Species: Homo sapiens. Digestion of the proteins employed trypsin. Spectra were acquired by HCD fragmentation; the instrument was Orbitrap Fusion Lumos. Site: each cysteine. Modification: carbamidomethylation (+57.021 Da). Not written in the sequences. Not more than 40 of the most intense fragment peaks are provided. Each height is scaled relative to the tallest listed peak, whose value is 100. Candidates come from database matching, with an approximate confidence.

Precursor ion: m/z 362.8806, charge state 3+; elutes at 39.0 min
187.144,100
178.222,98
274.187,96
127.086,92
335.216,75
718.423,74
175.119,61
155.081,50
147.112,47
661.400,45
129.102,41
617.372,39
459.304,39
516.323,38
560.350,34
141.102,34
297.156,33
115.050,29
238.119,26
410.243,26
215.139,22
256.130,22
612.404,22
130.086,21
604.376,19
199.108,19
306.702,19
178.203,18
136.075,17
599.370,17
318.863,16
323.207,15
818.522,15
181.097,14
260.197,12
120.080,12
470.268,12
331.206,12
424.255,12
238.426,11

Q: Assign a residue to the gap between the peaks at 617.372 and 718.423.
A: The match is threonine (T): gap 101.051, residue mass 101.048.

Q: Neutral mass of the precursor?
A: Taking the proton mass 1.00728 off the m/z and then multiplying by 3 gives 1085.620 Da.

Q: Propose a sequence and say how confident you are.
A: GPTLTTK(gg)VR
Confidence: very high

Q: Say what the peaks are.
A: 274.187 -> y2; 127.086 -> a2; 718.423 -> y5; 175.119 -> y1; 155.081 -> b2; 617.372 -> y4; 516.323 -> y3; 238.119 -> b3-H2O; 256.130 -> b3; 599.370 -> y4-H2O; 470.268 -> b5

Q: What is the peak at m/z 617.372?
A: That's y4 at m/z 617.372, in other words the last 4 residues (TKVR), charge 1+.